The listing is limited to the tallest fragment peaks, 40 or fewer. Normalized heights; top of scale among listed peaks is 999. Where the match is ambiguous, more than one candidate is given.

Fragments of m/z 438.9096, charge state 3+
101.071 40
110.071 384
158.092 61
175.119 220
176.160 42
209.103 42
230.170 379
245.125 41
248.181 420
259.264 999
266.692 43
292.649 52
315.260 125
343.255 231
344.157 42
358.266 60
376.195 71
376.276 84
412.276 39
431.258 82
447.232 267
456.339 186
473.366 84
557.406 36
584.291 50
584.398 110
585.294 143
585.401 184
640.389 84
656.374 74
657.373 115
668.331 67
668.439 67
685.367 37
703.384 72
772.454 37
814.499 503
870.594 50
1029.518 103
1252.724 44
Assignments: 175.119 (y1+ +R); 376.195 (y3+ +NS); 447.232 (y4+ +A); 584.291 (y5+ +H); 292.649 (y5++); 343.255 (b1+ +[+229.1629]-I); 456.339 (b2+ +L); 584.398 (b3+ +Q); 158.092 (y1-NH3+); 245.125 (y2-NH3+); 315.260 (a1+); 101.071 (imm Q); 110.071 (imm H); 230.170 (tag ion)
Peptide call: [+229.1629]-ILQM[+15.9949]HANSR
Conf.: secure, 99%
Alternatives: none found
Mods: a TMT 6/10/11-plex tag on the N-terminus and oxidation on M4 | Formula: C52[13C]4H96N17[15N]O16S | Theoretical neutral mass: 1313.7077 Da | Precursor mass error: -0.5 ppm | Intensity explained: 38% | From protein: Elongation factor G (fusA, P80868) | Location: 354-362 | Taxon: Bacillus subtilis

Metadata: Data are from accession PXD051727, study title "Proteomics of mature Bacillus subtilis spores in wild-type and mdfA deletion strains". The sample under study is from Bacillus subtilis PY79. Sample details: strain: PY79; material: mature spores; extract: high pH reversed-phase peptide fraction; fraction: 5. The peptides come from proteins digested with trypsin. The instrument in this experiment was Orbitrap Fusion.